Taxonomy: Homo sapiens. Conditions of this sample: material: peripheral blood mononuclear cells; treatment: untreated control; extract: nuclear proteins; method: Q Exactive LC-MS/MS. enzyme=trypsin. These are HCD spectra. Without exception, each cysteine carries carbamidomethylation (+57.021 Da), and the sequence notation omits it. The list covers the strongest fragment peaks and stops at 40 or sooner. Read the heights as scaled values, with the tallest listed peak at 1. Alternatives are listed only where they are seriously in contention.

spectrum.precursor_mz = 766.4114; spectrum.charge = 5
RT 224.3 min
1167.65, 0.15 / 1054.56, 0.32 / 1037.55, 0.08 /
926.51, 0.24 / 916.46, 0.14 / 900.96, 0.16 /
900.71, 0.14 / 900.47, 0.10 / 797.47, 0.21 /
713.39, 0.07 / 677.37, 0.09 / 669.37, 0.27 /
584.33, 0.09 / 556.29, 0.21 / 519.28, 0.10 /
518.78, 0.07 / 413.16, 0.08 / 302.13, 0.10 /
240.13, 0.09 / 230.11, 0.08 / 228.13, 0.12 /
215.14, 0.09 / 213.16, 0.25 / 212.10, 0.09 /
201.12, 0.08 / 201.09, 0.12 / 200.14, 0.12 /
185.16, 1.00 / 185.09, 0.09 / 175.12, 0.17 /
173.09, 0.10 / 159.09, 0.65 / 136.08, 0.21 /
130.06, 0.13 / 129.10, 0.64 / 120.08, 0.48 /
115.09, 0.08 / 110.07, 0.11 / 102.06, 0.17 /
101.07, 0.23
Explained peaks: y1 at 175.12; y4 at 556.29; y5 at 669.37; y6 at 797.47; y7 at 926.51; y8 at 1054.56; y9 at 1167.65; y9²⁺ at 584.33; y10²⁺ at 677.37; b2 at 213.16; y8-NH3 at 1037.55; y8-H2O²⁺ at 518.78; y8-NH3²⁺ at 519.28; a2 at 185.16; TA internal at 173.09; VQ-CO internal at 200.14; AE internal at 201.09; LS internal at 201.12; QT-H2O internal at 212.10; LT internal at 215.14; VQ internal at 228.13; QT internal at 230.11; TAE internal at 302.13; imm Q at 101.07; imm E at 102.06; imm F at 120.08; imm W at 159.09
Top hit: LVQTAELTKVFEIRTTDDLTEAWLQEKLSFFR
Est. probability: 90%
Molecular formula: C175H275N43O53
Calculated monoisotopic mass: 3827.0145 Da
Precursor error: +1.6 ppm
Share of listed intensity explained: 74%
Protein match: Glia maturation factor gamma (GMFG, O60234)
Location: 111-142
Observed mass: 3827.021 Da